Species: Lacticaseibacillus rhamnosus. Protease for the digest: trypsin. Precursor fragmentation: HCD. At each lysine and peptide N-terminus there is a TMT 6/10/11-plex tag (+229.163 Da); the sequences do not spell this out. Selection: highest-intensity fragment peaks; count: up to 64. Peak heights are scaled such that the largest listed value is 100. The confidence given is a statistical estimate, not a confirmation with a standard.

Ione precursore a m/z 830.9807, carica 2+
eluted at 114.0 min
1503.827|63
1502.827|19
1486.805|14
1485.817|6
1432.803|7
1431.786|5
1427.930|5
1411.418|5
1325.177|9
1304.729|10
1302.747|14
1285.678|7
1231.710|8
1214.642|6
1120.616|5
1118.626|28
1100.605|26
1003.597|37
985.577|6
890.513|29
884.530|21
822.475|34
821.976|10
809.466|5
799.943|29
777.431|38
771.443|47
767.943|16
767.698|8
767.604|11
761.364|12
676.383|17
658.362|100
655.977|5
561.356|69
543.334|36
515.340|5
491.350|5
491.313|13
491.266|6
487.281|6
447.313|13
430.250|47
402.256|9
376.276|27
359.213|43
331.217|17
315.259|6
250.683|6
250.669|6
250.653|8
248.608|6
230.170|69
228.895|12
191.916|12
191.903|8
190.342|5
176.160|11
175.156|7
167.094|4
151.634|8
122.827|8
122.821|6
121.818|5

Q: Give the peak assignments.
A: {"y1": 376.276, "y2": 447.313, "y3": 561.356, "y4": 676.383, "y5": 777.431, "y6": 890.513, "y7": 1003.597, "y8": 1118.626, "y9": 1231.710, "y10": 1302.747, "b1": 359.213, "b2": 430.250, "b3": 543.334, "b4": 658.362, "b5": 771.443, "b6": 884.530, "b7": 985.577, "b8": 1100.605, "b9": 1214.642, "b10": 1285.678, "a1": 331.217, "a2": 402.256, "a3": 515.340, "precursor-H2O 2+": 821.976, "precursor-NH3 2+": 822.475, "whole tag": 230.170}

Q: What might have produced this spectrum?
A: EAIDIITDNAK (0.99)

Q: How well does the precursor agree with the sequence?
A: The theoretical m/z is 830.9797, which gives an error of +1.2 ppm.

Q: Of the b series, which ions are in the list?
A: b1, b2, b3, b4, b5, b6, b7, b8, b9 and b10.

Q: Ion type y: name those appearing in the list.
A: y1, y2, y3, y4, y5, y6, y7, y8, y9 and y10.